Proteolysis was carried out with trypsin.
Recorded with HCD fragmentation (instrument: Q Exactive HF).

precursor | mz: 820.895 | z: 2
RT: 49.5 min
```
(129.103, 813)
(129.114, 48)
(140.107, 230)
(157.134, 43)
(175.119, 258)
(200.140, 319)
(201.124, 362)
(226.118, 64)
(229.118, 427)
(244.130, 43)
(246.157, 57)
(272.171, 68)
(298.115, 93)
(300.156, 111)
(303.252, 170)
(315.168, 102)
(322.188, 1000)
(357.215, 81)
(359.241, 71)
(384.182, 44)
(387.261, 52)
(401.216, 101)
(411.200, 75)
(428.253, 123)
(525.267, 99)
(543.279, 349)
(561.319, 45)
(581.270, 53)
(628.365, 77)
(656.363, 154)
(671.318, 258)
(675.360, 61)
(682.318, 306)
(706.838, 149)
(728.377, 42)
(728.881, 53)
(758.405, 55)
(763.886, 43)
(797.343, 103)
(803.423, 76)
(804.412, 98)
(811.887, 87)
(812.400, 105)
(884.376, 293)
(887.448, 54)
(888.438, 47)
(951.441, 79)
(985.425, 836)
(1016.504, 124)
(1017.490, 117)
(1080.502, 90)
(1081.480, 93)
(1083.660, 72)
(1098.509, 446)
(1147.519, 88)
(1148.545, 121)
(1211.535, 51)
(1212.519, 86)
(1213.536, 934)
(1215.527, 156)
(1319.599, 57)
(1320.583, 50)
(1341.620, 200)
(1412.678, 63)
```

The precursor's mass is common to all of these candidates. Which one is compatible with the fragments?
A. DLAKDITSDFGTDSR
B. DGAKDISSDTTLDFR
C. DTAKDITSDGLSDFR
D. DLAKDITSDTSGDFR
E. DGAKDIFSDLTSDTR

D fits best. The counts of b and y ions that match are 16 for A, 3 for B, 3 for C, 19 for D and 1 for E.

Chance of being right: 99%
Labelled peaks: 175.119 = y1 +R, 322.188 = y2 +F, 581.270 = y5 +SGD, 682.318 = y6 +T, 797.343 = y7 +D, 884.376 = y8 +S, 985.425 = y9 +T, 1098.509 = y10 +I, 1213.536 = y11 +D, 1341.620 = y12 +K, 671.318 = y12^2, 1412.678 = y13 +A, 706.838 = y13^2, 229.118 = b2 +DL, 300.156 = b3 +A, 428.253 = b4 +K, 543.279 = b5 +D, 656.363 = b6 +I, 1319.599 = b13, 1080.502 = y10-H2O, 1081.480 = y10-NH3, 525.267 = b5-H2O, 201.124 = a2, 628.365 = a6, 811.887 = prec-H2O^2, 200.140 = int AK, 244.130 = int KD, 315.168 = int AKD, 357.215 = int KDI, 129.114 = imm(R)
Apparently also in the isolation window: SGGGGLMEEM[+15.9949]NAMLAR (2+), giving 246.157 = y2, 359.241 = y3, 561.319 = y5, 675.360 = y6, 951.441 = y8